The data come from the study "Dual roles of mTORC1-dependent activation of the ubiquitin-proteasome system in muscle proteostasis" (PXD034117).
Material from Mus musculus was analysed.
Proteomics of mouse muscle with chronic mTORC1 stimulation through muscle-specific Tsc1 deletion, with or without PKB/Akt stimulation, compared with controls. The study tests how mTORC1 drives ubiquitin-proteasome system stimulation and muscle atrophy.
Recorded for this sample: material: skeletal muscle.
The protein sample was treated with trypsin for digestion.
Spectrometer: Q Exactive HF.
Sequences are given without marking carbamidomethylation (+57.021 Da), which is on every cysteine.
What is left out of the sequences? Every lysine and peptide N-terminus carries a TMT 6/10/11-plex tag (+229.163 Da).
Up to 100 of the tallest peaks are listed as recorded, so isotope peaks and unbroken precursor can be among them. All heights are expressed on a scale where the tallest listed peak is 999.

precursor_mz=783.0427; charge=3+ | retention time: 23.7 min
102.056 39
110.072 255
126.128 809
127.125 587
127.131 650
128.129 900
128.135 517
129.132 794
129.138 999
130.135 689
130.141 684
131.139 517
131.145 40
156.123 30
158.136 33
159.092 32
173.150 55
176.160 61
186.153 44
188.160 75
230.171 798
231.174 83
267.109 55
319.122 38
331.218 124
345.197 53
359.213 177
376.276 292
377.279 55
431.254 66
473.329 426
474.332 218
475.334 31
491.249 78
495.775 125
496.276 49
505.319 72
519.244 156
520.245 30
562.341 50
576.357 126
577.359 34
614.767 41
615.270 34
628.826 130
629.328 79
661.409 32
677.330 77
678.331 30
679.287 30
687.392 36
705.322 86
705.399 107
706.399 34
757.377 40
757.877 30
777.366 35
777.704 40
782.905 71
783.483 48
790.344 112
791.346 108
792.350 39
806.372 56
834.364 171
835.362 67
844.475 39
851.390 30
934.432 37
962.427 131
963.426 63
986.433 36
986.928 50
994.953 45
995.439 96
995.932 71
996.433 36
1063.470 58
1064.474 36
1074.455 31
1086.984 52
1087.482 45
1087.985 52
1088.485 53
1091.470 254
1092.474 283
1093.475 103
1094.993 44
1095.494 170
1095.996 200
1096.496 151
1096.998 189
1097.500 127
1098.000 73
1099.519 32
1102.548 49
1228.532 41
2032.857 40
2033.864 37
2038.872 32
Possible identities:
1. ECWEQEHEEREAEK - 99%
Modifications: only the fixed ones
Elemental formula: C93[13C]8H153N25[15N]2O35S
Mass error: +4.7 ppm
Protein match: Troponin I, slow skeletal muscle (Tnni1, Q9WUZ5)
Measured neutral mass: 2346.106 Da
Order not shown by the fragments: none
Interpreted peaks: 102.06 is immonium E, 110.07 is immonium H, 126.13 is reporter ion, 127.13 is reporter ion, 127.13 is reporter ion, 128.13 is reporter ion, 128.14 is reporter ion, 129.13 is reporter ion, 129.14 is reporter ion, 130.14 is reporter ion, 130.14 is reporter ion, 131.14 is reporter ion, 131.15 is reporter ion, 159.09 is immonium W, 230.17 is cleaved tag, 231.17 is cleaved tag 13C, 267.11 is EH internal, 331.22 is a1, 359.21 is b1, 376.28 is y1, 377.28 is y1 13C, 431.25 is y5++, 491.25 is a2, 495.78 is y6++, 496.28 is y6++ 13C, 505.32 is y2, 519.24 is b2, 520.25 is b2 13C, 576.36 is y3, 577.36 is y3 13C, 614.77 is b7++, 615.27 is b7++ 13C, 628.83 is y8++, 629.33 is y8++ 13C, 677.33 is a3, 678.33 is a3 13C, 679.29 is b8++, 687.39 is y4-H2O, 705.32 is b3, 705.40 is y4, 706.40 is y4 13C, 757.38 is y10++, 757.88 is y10++ 13C, 777.37 is precursor-NH3+++, 777.70 is precursor-NH3+++ 13C, 806.37 is a4, 834.36 is b4, 835.36 is b4 13C, 844.48 is y5-NH3, 934.43 is a5, 962.43 is b5, 963.43 is b5 13C, 994.95 is y13++, 1063.47 is a6, 1064.47 is a6 13C, 1091.47 is b6, 1092.47 is b6 13C, 1093.48 is b6 13C2, 1228.53 is b7